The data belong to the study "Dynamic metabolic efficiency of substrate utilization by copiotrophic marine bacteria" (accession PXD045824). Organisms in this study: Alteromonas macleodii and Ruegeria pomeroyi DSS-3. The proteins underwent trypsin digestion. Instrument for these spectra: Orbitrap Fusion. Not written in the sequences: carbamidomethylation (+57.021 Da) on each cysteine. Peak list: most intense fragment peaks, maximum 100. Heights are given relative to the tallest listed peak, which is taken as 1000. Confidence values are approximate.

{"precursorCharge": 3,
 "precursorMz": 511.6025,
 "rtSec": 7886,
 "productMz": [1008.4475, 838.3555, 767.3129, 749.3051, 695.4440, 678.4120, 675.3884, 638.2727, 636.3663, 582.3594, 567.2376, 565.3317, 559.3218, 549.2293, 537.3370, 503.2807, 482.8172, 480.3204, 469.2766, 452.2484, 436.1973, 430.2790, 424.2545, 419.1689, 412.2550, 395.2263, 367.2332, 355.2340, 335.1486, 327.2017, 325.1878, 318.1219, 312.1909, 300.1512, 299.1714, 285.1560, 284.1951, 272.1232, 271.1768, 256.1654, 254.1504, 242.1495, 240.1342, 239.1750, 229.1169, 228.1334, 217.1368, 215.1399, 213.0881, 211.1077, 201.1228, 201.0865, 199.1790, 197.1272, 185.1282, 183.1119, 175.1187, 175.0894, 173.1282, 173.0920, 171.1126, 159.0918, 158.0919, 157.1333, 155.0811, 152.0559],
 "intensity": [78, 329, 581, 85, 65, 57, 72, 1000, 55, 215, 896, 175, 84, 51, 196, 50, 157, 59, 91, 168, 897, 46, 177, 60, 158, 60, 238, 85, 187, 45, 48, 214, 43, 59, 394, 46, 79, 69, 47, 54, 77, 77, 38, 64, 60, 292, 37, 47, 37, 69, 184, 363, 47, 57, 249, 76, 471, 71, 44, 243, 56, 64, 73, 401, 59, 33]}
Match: LNALLGLAEAMTCR
Reliability: 99%
Molecular formula: C64H113N19O20S2
Theoretical neutral mass: 1531.7851 Da
Explained intensity: 75%
Bonds covered: 12 of 13
Protein: DNA helicase RecQ (recQ, Q5LWQ8)
Neutral mass: 1531.786 Da
Stretches of unproven order: L1-N2
Matched peaks:
* 157.1333 = internal AL-CO
* 158.0919 = y1-NH3
* 171.1126 = internal LG
* 173.0920 = internal AE-CO
* 175.1187 = y1
* 185.1282 = internal AL
* 201.0865 = internal AE
* 211.1077 = b2-NH3
* 228.1334 = b2
* 242.1495 = internal GLA
* 271.1768 = a3
* 272.1232 = internal AEA
* 284.1951 = internal LLG
* 299.1714 = b3
* 318.1219 = y2-NH3
* 335.1486 = y2
* 355.2340 = internal ALLG
* 395.2263 = b4-NH3
* 412.2550 = b4
* 419.1689 = y3-NH3
* 436.1973 = y3
* 549.2293 = y4-H2O
* 565.3317 = b6-NH3
* 567.2376 = y4
* 582.3594 = b6
* 638.2727 = y5
* 678.4120 = b7-NH3
* 695.4440 = b7
* 749.3051 = y6-H2O
* 767.3129 = y6
* 838.3555 = y7
* 1008.4475 = y9